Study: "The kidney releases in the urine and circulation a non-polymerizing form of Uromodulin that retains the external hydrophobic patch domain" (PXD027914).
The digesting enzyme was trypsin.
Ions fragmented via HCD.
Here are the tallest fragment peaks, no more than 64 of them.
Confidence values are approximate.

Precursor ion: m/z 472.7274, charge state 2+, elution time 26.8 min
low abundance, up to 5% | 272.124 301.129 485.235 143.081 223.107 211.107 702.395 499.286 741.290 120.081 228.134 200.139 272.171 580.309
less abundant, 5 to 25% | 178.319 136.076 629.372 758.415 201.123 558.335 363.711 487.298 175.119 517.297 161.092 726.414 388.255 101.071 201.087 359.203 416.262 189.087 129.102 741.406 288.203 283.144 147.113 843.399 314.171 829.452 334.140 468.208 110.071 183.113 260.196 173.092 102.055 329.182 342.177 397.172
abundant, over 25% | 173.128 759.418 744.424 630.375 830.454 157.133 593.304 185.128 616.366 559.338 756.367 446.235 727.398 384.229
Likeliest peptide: TSYFSPSR, probability 0.99
Formula: C42H61N11O14
Mass error: +0.3 ppm
Backbone bonds with an ion: 6 of 7
Neutral mass: 943.440 Da
Order not shown by the fragments: P6-S7
What each peak is: 593.304 [y5], 756.367 [y6], 446.235 [y4], 136.076 [imm Y], 175.119 [y1], 161.092 [a2], 359.203 [y3], 189.087 [b2], 843.399 [y7], 334.140 [b3-H2O], 342.177 [y3-NH3], 120.081 [imm F]
Probable second peptide in the scan: LAEAAAQLR/2 at m/z 471.77, with 185.128 [b2], 288.203 [y2], 314.171 [b3], 416.262 [y3], 487.298 [y4], 558.335 [y5], 629.372 [y6], 758.415 [y7], 829.452 [y8]